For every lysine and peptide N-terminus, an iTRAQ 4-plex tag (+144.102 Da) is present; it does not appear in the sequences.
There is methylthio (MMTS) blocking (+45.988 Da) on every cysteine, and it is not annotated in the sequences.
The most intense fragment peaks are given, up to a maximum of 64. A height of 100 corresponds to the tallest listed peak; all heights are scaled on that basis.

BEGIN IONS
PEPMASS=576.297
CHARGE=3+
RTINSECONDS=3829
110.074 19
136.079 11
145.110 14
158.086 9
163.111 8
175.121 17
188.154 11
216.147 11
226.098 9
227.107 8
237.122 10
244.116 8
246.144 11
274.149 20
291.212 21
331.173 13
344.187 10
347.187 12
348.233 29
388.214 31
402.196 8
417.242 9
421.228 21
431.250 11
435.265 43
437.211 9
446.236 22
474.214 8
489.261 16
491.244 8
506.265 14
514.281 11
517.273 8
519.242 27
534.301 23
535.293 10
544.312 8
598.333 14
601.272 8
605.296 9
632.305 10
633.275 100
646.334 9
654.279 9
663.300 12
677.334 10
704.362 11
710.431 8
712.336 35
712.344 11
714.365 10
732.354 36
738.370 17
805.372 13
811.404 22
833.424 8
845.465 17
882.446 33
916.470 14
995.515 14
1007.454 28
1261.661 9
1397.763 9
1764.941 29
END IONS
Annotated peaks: 175.121 [y1+], 446.236 [y4+], 712.336 [y6+], 811.404 [y7+], 882.446 [y8+], 995.515 [y9+], 216.147 [b1+], 331.173 [b2+], 519.242 [b4+], 633.275 [b5+], 732.354 [b6+], 916.470 [b8+], 489.261 [y9-H2O++], 188.154 [a1+], 491.244 [a4+], 110.074 [imm. H], 145.110 [intact tag]
Likeliest peptide: ADGMNVIAVHEAAER
Match probability: 99%
Next best: none found
Mods: only the fixed ones
Monoisotopic mass: 1725.8590 Da
Share of listed intensity explained: 39%
Cleavages seen: 10 of 14
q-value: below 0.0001

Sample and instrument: This one is from Acidithiobacillus ferrooxidans ATCC 53993. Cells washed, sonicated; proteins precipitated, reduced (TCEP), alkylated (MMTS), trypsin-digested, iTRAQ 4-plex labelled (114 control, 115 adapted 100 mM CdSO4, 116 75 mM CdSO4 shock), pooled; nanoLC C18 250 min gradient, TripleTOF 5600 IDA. Conditions of this sample: strain: ATCC 53993; material: cells; itraq mix: control (114), adapted to 100 mM CdSO4 (115), 60 min shock in 75 mM CdSO4 (116). The protease here was trypsin. Acquisition instrument: TripleTOF 5600.